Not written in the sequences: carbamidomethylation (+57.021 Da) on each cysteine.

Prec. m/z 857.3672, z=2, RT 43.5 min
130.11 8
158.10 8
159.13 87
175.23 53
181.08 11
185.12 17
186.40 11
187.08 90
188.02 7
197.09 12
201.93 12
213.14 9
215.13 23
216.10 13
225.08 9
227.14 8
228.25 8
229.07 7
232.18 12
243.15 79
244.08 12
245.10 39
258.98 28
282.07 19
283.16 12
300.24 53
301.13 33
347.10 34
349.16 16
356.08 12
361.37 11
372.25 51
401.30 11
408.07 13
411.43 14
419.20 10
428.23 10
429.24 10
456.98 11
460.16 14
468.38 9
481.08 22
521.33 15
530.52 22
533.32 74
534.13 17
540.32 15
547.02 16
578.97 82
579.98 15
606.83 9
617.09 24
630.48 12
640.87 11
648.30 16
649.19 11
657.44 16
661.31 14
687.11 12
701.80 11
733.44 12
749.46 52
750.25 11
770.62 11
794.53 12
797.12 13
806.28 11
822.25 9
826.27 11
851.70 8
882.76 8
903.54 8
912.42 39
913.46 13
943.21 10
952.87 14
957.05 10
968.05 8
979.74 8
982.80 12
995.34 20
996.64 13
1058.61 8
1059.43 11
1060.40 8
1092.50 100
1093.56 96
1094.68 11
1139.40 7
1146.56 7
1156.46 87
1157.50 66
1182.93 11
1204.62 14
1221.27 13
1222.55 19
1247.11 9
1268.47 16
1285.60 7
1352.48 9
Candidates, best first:
1. SVLEEPM[Oxidation]YTDGEGDR	very high
Modified residues: oxidation on M7
Precursor mass error: -0.1 ppm
Matched intensity: 41%
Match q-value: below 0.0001
Protein match: Multifunctional 2-oxoglutarate metabolism enzyme (kgd, A0R2B1)
Order not fixed by the main ion series: S1-V2, G11-E12, G13-D14
Ions assigned: {"158.10": "y1-NH3", "159.13": "a2", "175.23": "y1", "187.08": "b2", "300.24": "b3", "347.10": "y3", "401.30": "a4", "456.98": "y8²⁺", "530.52": "y9²⁺ or a5", "533.32": "y5", "534.13": "y5+i", "540.32": "b5-H2O", "578.97": "y10²⁺", "648.30": "y6", "749.46": "y7", "912.42": "y8", "913.46": "y8+i", "1059.43": "y9", "1060.40": "y9+i", "1139.40": "y10-NH3", "1156.46": "y10", "1157.50": "y10+i", "1285.60": "y11"}

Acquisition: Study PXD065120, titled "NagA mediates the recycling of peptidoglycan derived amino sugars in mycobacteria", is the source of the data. Organism of origin: Mycolicibacterium smegmatis. Sample conditions: material: whole cells; medium: Middlebrook 7H9; time: mid-exponential phase (OD600 0.8); genotype: nagA deletion mutant. Proteolytic enzyme: trypsin. Instrument used: Orbitrap Fusion. The fragment scans are low resolution (about ±0.5 m/z).